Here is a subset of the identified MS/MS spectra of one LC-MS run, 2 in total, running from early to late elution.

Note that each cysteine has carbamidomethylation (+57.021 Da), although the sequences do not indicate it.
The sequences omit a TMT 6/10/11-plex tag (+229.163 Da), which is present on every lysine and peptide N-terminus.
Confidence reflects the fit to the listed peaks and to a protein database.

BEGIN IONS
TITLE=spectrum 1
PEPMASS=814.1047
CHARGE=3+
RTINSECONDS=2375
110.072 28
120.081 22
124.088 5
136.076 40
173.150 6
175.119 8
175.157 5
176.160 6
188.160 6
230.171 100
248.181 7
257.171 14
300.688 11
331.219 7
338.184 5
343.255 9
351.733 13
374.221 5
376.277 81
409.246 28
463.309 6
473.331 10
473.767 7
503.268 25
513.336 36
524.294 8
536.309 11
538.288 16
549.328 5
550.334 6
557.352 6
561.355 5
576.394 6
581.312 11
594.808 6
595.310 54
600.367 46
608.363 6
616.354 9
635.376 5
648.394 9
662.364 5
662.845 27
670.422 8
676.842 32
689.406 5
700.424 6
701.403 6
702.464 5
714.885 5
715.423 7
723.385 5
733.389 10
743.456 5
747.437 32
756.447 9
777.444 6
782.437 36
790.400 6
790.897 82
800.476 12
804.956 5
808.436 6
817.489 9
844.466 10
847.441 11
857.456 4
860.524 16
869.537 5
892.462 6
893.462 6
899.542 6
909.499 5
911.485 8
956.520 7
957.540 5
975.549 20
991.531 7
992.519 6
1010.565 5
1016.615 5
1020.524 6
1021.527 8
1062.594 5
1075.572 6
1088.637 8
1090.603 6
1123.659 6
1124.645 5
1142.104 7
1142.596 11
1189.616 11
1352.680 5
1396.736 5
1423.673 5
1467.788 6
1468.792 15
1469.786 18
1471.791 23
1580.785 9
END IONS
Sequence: KDDEENYLDLFSHK, 99%
Fragment matches: 110.072 is immonium H, 120.081 is immonium F, 136.076 is immonium Y, 230.171 is cleaved tag, 257.171 is y2(2+), 300.688 is y3(2+), 351.733 is b2(2+), 374.221 is y4(2+), 376.277 is y1, 409.246 is b3(2+), 473.767 is b4(2+), 513.336 is y2, 536.309 is y7-NH3(2+), 538.288 is b5(2+), 595.310 is b6(2+), 600.367 is y3, 676.842 is b7(2+), 702.464 is b2, 733.389 is b8(2+), 747.437 is y4, 790.897 is b9(2+), 808.436 is precursor-NH3(3+), 817.489 is b3, 847.441 is b10(2+), 860.524 is y5, 957.540 is y6-H2O, 975.549 is y6, 1075.572 is b5, 1088.637 is y7, 1189.616 is b6, 1352.680 is b7, 1580.785 is b9

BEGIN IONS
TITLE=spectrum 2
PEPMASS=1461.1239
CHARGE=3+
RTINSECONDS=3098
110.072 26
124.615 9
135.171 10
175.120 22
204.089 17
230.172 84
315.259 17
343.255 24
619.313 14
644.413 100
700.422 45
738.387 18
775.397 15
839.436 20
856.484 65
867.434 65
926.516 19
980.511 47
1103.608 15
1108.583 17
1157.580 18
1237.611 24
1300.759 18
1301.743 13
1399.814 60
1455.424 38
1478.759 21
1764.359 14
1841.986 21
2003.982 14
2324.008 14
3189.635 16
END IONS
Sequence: LHEEEIQELQAQIQEQHVQIDVDVSKPDLTAALR, 90%
Fragment matches: 110.072 is immonium H, 175.120 is y1, 315.259 is a1, 343.255 is b1, 619.313 is b8(2+), 644.413 is y6, 700.422 is y11(2+), 738.387 is b4, 775.397 is b11(2+), 839.436 is b12(2+), 856.484 is y8, 867.434 is b5, 980.511 is b6, 1103.608 is y18(2+), 1108.583 is b7, 1237.611 is b8, 1300.759 is y10, 1399.814 is y11, 1455.424 is precursor-NH3(3+), 1478.759 is b10

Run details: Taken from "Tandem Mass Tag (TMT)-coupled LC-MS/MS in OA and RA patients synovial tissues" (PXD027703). The sample was prepared from Homo sapiens. Experimental condition: run type: fraction series; material: synovial tissue; mixed groups: rheumatoid arthritis pools and osteoarthritis pools; extract: high pH reversed-phase peptide fraction. Proteins were proteolysed with trypsin. MS/MS on Q Exactive, fragmentation by HCD.